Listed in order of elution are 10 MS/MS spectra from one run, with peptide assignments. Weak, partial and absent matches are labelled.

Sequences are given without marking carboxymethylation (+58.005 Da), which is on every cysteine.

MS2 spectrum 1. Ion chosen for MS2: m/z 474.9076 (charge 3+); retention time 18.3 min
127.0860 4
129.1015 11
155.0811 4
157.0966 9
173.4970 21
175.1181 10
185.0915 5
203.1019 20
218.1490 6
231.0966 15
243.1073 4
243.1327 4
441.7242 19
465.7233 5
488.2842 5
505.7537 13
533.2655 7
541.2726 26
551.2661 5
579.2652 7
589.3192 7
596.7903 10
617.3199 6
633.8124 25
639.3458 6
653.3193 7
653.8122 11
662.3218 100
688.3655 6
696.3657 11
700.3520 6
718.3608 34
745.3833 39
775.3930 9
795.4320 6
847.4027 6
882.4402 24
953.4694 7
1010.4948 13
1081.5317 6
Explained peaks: 175.1181 -> y1, 488.2842 -> y4, 617.3199 -> y5, 688.3655 -> y6, 745.3833 -> y7, 882.4402 -> y8, 441.7242 -> y8++, 953.4694 -> y9, 1010.4948 -> y10, 505.7537 -> y10++, 1081.5317 -> y11, 633.8124 -> y13++, 662.3218 -> y14++, 157.0966 -> b2, 541.2726 -> b7, 596.7903 -> y12-NH3++, 653.3193 -> y14-H2O++, 653.8122 -> y14-NH3++, 551.2661 -> b13-H2O++, 129.1015 -> a2, 243.1073 -> int. GGQ, 243.1327 -> int. LE
Peptide call: VGGQAGAHGAEALER
Est. probability: 99%
Intensity explained: 67%
Backbone bonds with an ion: 11 of 14
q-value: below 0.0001

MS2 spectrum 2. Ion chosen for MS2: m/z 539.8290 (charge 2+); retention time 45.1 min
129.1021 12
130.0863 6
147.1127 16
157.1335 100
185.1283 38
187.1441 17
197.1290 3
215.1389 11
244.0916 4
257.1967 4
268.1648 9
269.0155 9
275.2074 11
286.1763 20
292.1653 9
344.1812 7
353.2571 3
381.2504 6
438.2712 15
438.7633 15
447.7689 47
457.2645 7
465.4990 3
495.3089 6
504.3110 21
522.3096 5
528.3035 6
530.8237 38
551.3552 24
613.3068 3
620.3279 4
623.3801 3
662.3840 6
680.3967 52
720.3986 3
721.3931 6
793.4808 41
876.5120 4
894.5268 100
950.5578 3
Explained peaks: 147.1127 -> y1, 275.2074 -> y2, 438.2712 -> y3, 551.3552 -> y4, 680.3967 -> y5, 793.4808 -> y6, 894.5268 -> y7, 447.7689 -> y7++, 504.3110 -> y8++, 185.1283 -> b2, 286.1763 -> b3, 528.3035 -> b5, 129.1021 -> y1-H2O, 130.0863 -> y1-NH3, 257.1967 -> y2-H2O, 662.3840 -> y5-H2O, 876.5120 -> y7-H2O, 438.7633 -> y7-H2O++, 495.3089 -> y8-H2O++, 268.1648 -> b3-H2O, 381.2504 -> b4-H2O, 623.3801 -> b6-H2O, 157.1335 -> a2, 530.8237 -> parent-H2O++, 187.1441 -> int. LT-CO, 197.1290 -> int. LT-H2O, 215.1389 -> int. LT, 292.1653 -> int. YK, 344.1812 -> int. TLE, 457.2645 -> int. LTLE
Peptide call: ALTLEIYKK
Est. probability: 99%
Intensity explained: 94%
Backbone bonds with an ion: 8 of 8
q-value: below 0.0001
Protein match: Creatine kinase M-type (CKM, Q5XLD3)
Taxon: Sus scrofa

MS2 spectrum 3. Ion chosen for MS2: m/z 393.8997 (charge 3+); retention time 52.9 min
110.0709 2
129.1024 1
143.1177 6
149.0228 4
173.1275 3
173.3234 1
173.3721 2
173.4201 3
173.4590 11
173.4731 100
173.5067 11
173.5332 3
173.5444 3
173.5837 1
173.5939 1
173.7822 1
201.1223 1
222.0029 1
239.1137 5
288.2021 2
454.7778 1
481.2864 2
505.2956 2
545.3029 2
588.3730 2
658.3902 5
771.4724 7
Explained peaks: 288.2021 -> y2, 545.3029 -> y4, 658.3902 -> y5, 771.4724 -> y6, 454.7778 -> y7++, 505.2956 -> y8++, 143.1177 -> a2, 110.0709 -> imm. H
Peptide call: AVTHLLQELR
Est. probability: 90%
Intensity explained: 14%
Backbone bonds with an ion: 6 of 9
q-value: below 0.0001

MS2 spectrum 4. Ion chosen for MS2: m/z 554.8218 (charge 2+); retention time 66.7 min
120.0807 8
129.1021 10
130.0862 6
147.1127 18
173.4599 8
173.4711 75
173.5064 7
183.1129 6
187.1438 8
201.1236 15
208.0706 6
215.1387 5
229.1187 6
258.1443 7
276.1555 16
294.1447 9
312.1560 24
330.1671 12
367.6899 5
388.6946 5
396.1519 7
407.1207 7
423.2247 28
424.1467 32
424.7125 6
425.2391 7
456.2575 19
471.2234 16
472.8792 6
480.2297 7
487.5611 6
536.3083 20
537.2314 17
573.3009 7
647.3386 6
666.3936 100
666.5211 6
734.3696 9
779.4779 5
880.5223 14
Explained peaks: 456.2575 -> y4, 666.3936 -> y6, 779.4779 -> y7, 880.5223 -> y8, 229.1187 -> b2, 330.1671 -> b3, 312.1560 -> b3-H2O, 425.2391 -> b4-H2O, 201.1236 -> a2
Peptide call: EVTLPLPSPR
Est. probability: 90%
Intensity explained: 35%
Backbone bonds with an ion: 4 of 9
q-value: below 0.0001

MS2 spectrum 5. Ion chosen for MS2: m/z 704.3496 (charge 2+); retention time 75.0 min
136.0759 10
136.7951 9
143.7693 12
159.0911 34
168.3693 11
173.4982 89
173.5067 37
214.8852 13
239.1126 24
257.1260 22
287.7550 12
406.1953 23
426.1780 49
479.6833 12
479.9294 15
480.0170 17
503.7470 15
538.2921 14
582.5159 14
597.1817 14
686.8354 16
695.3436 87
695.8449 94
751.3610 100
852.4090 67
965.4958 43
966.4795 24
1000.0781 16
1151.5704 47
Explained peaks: 406.1953 -> y4, 751.3610 -> y7, 852.4090 -> y8, 965.4958 -> y9, 1151.5704 -> y10, 257.1260 -> b2, 239.1126 -> b2-H2O, 426.1780 -> b3-NH3, 695.3436 -> parent-H2O++, 695.8449 -> parent-NH3++, 159.0911 -> imm. W
Peptide call: QQWITPFTSGDK
Est. probability: 90%
Intensity explained: 63%
Backbone bonds with an ion: 5 of 11
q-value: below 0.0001

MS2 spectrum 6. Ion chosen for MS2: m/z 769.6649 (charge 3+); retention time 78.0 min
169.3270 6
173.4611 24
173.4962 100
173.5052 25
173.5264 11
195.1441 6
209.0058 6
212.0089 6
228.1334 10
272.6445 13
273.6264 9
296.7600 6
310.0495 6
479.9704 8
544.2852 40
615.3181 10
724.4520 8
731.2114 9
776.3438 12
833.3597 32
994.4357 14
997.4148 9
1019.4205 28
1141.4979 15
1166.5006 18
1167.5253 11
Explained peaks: 544.2852 -> y5, 272.6445 -> y5++, 615.3181 -> y6, 776.3438 -> y7, 833.3597 -> y8, 1019.4205 -> y10, 1166.5006 -> y11, 228.1334 -> b2, 994.4357 -> b8, 1141.4979 -> b9
Peptide call: INSCKFDQFFGEGCAPGSQR
Est. probability: 90%
Intensity explained: 43%
Backbone bonds with an ion: 8 of 19
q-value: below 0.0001

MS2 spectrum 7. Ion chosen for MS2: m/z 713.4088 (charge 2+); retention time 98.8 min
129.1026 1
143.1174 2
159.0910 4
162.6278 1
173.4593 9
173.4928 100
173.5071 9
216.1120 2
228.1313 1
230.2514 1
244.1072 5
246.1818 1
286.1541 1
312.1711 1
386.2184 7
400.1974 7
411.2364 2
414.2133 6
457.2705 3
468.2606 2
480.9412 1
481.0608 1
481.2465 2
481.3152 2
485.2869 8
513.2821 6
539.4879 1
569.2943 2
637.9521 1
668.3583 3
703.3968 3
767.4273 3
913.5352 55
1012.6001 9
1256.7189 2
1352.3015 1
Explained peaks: 246.1818 -> y2, 703.3968 -> y7, 913.5352 -> y9, 457.2705 -> y9++, 1012.6001 -> y10, 228.1313 -> b3, 414.2133 -> b4, 513.2821 -> b5, 129.1026 -> y1-H2O, 143.1174 -> a2, 386.2184 -> a4, 485.2869 -> a5, 569.2943 -> int. PIGSVD, 159.0910 -> imm. W
Peptide call: GIGWVPIGSVDVVK
Est. probability: 90%
Intensity explained: 41%
Backbone bonds with an ion: 5 of 13
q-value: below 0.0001

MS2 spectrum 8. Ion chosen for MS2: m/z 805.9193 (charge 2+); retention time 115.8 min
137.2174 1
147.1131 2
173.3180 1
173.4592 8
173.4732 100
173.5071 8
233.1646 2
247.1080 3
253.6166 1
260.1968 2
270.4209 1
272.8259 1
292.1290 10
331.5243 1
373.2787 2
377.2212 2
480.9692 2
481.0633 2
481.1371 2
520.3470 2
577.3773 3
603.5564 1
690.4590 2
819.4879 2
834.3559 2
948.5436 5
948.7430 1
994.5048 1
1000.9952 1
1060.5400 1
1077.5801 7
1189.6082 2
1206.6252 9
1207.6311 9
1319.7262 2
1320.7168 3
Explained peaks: 147.1131 -> y1, 260.1968 -> y2, 373.2787 -> y3, 520.3470 -> y4, 577.3773 -> y5, 690.4590 -> y6, 819.4879 -> y7, 948.5436 -> y8, 1077.5801 -> y9, 1206.6252 -> y10, 1319.7262 -> y11, 292.1290 -> b3, 1060.5400 -> y9-NH3, 1189.6082 -> y10-NH3, 1207.6311 -> y10 13C
Peptide call: SGFIEEEELGFILK
Est. probability: 99%
Intensity explained: 29%
Backbone bonds with an ion: 11 of 13
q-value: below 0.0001

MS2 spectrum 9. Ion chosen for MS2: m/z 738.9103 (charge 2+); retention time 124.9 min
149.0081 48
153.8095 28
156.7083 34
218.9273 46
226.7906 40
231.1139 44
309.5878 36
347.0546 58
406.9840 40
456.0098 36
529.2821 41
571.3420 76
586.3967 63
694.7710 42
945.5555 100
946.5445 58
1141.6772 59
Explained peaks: 586.3967 -> y6, 945.5555 -> y9, 1141.6772 -> y11, 571.3420 -> y11++, 231.1139 -> b2-H2O
Peptide call: FTSPVDMLGVVLAK
Est. probability: 60%

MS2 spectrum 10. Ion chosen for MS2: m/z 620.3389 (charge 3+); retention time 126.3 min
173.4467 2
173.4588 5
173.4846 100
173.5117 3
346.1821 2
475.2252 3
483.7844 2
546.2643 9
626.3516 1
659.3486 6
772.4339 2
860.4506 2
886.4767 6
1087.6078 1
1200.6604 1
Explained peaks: 346.1821 -> y3, 475.2252 -> y4, 546.2643 -> y5, 659.3486 -> y6, 772.4339 -> y7, 886.4767 -> y8, 860.4506 -> b8, 1200.6604 -> b11, 626.3516 -> int. PLTSNL
Peptide call: FSPLTSNLINLLAENGR
Est. probability: 90%
Intensity explained: 22%
Backbone bonds with an ion: 7 of 16
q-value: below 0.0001

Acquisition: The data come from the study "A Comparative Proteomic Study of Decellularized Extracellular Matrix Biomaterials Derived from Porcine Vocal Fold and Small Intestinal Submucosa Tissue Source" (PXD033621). Sample source (organism): Sus scrofa. Recorded for this sample: material: vocal fold; treatment: native (not decellularized). Proteins were proteolysed with trypsin. Mass spectrometer: Orbitrap Fusion.